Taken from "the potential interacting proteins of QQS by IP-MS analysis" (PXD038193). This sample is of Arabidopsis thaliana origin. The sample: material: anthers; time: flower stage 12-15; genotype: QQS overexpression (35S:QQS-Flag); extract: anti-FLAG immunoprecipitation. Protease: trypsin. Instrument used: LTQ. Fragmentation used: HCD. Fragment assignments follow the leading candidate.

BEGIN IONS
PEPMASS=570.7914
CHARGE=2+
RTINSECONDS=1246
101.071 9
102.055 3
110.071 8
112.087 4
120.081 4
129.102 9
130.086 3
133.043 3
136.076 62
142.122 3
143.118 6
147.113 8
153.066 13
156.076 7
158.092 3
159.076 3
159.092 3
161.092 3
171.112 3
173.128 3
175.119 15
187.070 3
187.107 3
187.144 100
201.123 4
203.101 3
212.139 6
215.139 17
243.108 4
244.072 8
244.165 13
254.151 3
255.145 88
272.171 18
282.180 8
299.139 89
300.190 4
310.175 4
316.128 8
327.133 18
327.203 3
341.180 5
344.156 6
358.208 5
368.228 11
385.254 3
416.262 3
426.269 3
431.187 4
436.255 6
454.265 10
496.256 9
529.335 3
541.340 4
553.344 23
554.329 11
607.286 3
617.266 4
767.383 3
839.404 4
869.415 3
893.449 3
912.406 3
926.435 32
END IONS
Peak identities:
* 147.113 = y1 +K
* 310.175 = y2 +Y
* 496.256 = y3 +W
* 839.404 = y6 +SQQ
* 926.435 = y7 +S
* 215.139 = b2 +TI
* 129.102 = y1-H2O
* 130.086 = y1-NH3
* 607.286 = y4-NH3
* 187.144 = a2
* 344.156 = internal SQQ
* 431.187 = internal SSQQ
* 101.071 = imm(Q)
* 136.076 = imm(Y)
* 159.092 = imm(W)
Best candidate: TISSQQWYK [90%]
Modifications: none | Chemical formula: C52H77N13O16 | Theoretical neutral mass: 1139.5611 Da | Mass error: +6.2 ppm | Share of listed intensity explained: 37% | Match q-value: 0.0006 | Neutral mass: 1139.568 Da